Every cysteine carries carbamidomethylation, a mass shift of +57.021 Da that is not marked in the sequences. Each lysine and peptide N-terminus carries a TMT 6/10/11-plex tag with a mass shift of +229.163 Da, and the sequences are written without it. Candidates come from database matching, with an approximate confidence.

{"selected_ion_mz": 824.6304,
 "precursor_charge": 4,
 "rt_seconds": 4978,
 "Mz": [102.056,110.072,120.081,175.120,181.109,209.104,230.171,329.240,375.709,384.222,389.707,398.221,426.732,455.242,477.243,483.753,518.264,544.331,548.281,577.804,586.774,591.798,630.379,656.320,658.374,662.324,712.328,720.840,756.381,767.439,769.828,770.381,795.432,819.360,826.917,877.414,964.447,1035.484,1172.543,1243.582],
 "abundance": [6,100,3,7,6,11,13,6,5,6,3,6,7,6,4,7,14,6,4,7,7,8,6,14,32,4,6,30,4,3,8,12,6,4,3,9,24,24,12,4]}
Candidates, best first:
* VGGTNHGGGS[Phospho]FEEVLNSTAHASSQNASAGSR	99%
Mods: phosphorylation on S10; Elemental formula: C128[13C]4H209N43[15N]O53P; Share of listed intensity explained: 94%; Bond coverage: 18 of 30; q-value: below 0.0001; Source protein: Tumor protein D53 (Tpd52l1, O54818); Position in protein: 165-195; Species: Mus musculus; Observed mass: 3294.492 Da
Interpreted peaks:
mz,ion
175.120,y1
477.243,y5
548.281,y6
662.324,y7
877.414,y9
964.447,y10
1035.484,y11
1172.543,y12
586.774,y12^2
1243.582,y13
329.240,b1
544.331,b4
658.374,b5
795.432,b6
398.221,b6^2
426.732,b7^2
455.242,b8^2
483.753,b9^2
769.828,b13^2
819.360,b14^2
389.707,b6-NH3^2
518.264,b10-H3PO4^2
591.798,b11-H3PO4^2
656.320,b12-H3PO4^2
720.840,b13-H3PO4^2
770.381,b14-H3PO4^2
826.917,b15-H3PO4^2
630.379,a5
767.439,a6
181.109,internal-AH-CO
209.104,internal-AH
102.056,imm(E)
110.072,imm(H)
120.081,imm(F)
230.171,whole tag

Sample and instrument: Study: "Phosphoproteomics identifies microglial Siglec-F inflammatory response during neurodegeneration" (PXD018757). Organism(s): Mus musculus. The sample: method: TMT labelled, phosphopeptide enrichment, LC-MS/MS. Enzyme used for proteolysis: trypsin. Method used for fragmentation: HCD.